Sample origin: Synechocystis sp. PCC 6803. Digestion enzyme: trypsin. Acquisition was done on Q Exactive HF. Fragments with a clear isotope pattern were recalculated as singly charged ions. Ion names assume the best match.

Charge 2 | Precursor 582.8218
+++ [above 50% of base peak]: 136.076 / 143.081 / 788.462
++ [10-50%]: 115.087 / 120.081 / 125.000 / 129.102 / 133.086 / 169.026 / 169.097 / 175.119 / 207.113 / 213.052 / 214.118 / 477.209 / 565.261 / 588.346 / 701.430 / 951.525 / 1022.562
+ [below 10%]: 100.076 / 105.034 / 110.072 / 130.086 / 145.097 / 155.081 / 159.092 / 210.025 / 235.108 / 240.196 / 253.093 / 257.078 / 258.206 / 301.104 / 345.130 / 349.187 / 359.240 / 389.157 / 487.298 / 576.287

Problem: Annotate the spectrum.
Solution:
115.087 → a2
136.076 → immonium Y
143.081 → b2
175.119 → y1
207.113 → int(AY-CO)
214.118 → b3
235.108 → int(AY)
359.240 → y3
487.298 → y4
588.346 → y5
701.430 → y6
788.462 → y7
951.525 → y8
1022.562 → y9

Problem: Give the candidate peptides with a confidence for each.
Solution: AAAYSITQALR 99%